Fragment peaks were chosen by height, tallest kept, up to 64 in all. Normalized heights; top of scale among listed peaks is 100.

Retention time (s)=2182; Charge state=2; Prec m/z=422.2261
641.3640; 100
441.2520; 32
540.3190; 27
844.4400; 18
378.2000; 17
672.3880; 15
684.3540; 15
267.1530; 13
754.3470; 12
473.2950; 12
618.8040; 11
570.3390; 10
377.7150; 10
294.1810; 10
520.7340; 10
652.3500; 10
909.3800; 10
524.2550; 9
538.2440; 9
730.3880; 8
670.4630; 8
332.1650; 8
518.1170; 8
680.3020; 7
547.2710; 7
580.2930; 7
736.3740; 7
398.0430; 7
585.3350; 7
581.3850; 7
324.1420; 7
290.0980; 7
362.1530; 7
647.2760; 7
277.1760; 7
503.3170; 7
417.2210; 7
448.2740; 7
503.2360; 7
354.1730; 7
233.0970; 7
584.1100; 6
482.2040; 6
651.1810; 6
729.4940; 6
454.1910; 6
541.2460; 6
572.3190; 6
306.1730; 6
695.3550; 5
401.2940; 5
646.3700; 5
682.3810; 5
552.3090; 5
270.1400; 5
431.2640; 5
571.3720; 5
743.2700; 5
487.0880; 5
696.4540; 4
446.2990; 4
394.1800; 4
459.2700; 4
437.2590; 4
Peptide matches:
1. AMTVFFK, probability 95%
Chemical formula: C41H62N8O9S | Mass error: +1.9 ppm | Matched intensity: 31% | Source protein: Cell division protein FtsX (ftsX, A5FMG4) | Taxon: Flavobacterium johnsoniae | Specificity: one end was not made by the enzyme
Peaks accounted for: y2 at 294.1810; int MTV at 332.1650; y6-NH3^2 at 378.2000; y3 at 441.2520; y4 at 540.3190; y5 at 641.3640

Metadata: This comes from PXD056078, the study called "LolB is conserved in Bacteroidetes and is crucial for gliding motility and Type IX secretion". The biological material was derived from Flavobacterium johnsoniae. The protein sample was treated with trypsin for digestion. The measurements were made on timsTOF Pro.